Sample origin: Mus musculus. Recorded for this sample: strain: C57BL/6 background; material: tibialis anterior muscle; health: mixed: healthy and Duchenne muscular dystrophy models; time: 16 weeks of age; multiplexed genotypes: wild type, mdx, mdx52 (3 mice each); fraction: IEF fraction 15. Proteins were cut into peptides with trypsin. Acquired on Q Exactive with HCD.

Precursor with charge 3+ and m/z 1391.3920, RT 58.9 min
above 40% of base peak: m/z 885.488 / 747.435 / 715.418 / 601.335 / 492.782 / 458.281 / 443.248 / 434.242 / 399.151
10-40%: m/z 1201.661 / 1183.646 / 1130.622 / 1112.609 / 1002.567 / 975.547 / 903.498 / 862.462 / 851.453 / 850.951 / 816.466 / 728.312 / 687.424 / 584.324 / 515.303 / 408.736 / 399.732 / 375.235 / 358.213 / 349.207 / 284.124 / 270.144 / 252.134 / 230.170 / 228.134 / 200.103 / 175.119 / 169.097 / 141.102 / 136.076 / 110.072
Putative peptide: [TMT6plex]-K[Succinyl]GSITSVQAIYVPADDLTDPAPATTFAHLDATTVLSR
Probability correct: 0.40
Other contenders: something else (prob. 0.60)
Precursor neutral mass: 4171.154 Da
Ion assignments: [(175.119, "y1"), (375.235, "y3"), (747.435, "y7"), (862.462, "y8"), (975.547, "y9"), (1112.609, "y10"), (1183.646, "y11"), (850.951, "y16^2+"), (458.281, "b1"), (515.303, "b2"), (715.418, "b4"), (358.213, "b4^2+"), (816.466, "b5"), (408.736, "b5^2+"), (903.498, "b6"), (1002.567, "b7"), (1130.622, "b8"), (1201.661, "b9"), (601.335, "b9^2+"), (584.324, "b3-H2O"), (349.207, "b4-H2O^2+"), (399.732, "b5-H2O^2+"), (885.488, "b6-H2O"), (443.248, "b6-H2O^2+"), (492.782, "b7-H2O^2+"), (687.424, "a4"), (141.102, "int. PA-CO"), (169.097, "int. PA"), (200.103, "int. QA"), (228.134, "int. VQ"), (252.134, "int. PAT-H2O"), (270.144, "int. PAT"), (284.124, "int. PAD"), (399.151, "int. PADD"), (110.072, "H immonium"), (136.076, "Y immonium"), (230.170, "tag ion"), (851.453, "y16^2+ 13C")]